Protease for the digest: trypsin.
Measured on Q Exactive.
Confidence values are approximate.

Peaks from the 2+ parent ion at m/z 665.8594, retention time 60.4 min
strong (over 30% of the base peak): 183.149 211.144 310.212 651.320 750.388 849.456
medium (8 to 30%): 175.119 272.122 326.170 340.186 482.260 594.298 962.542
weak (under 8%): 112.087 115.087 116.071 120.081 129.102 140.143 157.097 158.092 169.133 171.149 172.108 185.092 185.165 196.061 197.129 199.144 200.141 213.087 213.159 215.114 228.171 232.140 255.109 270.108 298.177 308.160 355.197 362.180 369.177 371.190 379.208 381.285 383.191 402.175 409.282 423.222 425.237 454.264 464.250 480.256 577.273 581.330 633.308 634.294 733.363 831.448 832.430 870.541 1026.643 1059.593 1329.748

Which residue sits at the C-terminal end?
That is arginine (R).

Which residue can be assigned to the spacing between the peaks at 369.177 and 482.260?
Observed 113.083, residue mass 113.084, matched to leucine or isoleucine (L/I).

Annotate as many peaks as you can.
{"175.119": "y1 +R", "232.140": "y2 +G", "379.208": "y3 +F", "480.256": "y4 +T", "594.298": "y5 +N", "651.320": "y6 +G", "750.388": "y7 +V", "849.456": "y8 +V", "962.542": "y9 +I", "1059.593": "y10 +P", "157.097": "b2 +VG", "272.122": "b3 +D", "369.177": "b4 +P", "482.260": "b5 +I", "581.330": "b6 +V", "158.092": "y1-17", "215.114": "y2-17", "362.180": "y3-17", "577.273": "y5-17", "633.308": "y6-18", "634.294": "y6-17", "733.363": "y7-17", "831.448": "y8-18", "832.430": "y8-17", "464.250": "b5-18", "129.102": "a2", "454.264": "a5", "171.149": "int. VV-28", "183.149": "int. PI-28", "185.092": "int. DP-28", "185.165": "int. IV-28", "199.144": "int. VV", "211.144": "int. PI", "213.087": "int. DP", "213.159": "int. IV", "270.108": "int. GDP", "310.212": "int. PIV", "326.170": "int. DPI", "383.191": "int. GDPI", "409.282": "int. PIVV", "425.237": "int. DPIV", "112.087": "immonium R-17", "120.081": "immonium F"}

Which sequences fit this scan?
VGDPIVVGNTFGR (99%)

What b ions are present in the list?
b2, b3, b4, b5 and b6.

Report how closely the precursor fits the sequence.
Against the calculated m/z of 665.8593, the error is +0.1 ppm.

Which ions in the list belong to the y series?
y1, y2, y3, y4, y5, y6, y7, y8, y9 and y10.

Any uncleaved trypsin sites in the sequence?
The peptide contains none.